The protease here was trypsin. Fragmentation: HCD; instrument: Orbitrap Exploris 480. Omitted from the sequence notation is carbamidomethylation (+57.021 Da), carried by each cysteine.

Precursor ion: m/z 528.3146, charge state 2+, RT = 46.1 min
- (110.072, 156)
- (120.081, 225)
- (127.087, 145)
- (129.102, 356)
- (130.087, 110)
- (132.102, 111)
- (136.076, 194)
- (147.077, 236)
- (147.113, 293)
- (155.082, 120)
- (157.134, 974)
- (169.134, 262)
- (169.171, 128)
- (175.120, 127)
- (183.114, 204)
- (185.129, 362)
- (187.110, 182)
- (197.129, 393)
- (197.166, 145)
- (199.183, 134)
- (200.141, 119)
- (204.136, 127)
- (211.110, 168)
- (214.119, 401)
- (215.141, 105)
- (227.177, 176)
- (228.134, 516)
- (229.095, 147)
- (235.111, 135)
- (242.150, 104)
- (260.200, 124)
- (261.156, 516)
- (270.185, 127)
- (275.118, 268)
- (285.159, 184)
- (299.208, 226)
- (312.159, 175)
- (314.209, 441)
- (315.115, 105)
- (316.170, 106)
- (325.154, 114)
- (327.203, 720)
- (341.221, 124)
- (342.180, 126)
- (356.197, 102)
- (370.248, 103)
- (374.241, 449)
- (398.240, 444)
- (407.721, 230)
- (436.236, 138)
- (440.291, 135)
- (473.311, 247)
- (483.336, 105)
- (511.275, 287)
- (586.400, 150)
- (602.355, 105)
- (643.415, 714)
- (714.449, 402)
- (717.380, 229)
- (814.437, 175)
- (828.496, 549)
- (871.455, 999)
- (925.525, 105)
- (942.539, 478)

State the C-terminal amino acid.
Lysine [K].

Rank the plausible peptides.
1. INNAGLVIGGK (99%)

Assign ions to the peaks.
[(147.11, "y1"), (204.14, "y2"), (261.16, "y3"), (374.24, "y4"), (473.31, "y5"), (586.40, "y6"), (643.42, "y7"), (714.45, "y8"), (828.50, "y9"), (942.54, "y10"), (228.13, "b2"), (342.18, "b3"), (129.10, "y1-H2O"), (130.09, "y1-NH3"), (187.11, "y2-NH3"), (925.53, "y10-NH3"), (211.11, "b2-NH3"), (325.15, "b3-NH3"), (200.14, "a2"), (242.15, "AGL internal"), (327.20, "VIGG internal"), (341.22, "AGLV internal")]

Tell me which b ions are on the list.
b2 and b3.

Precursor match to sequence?
The error is +1.1 ppm, given a calculated m/z of 528.3140.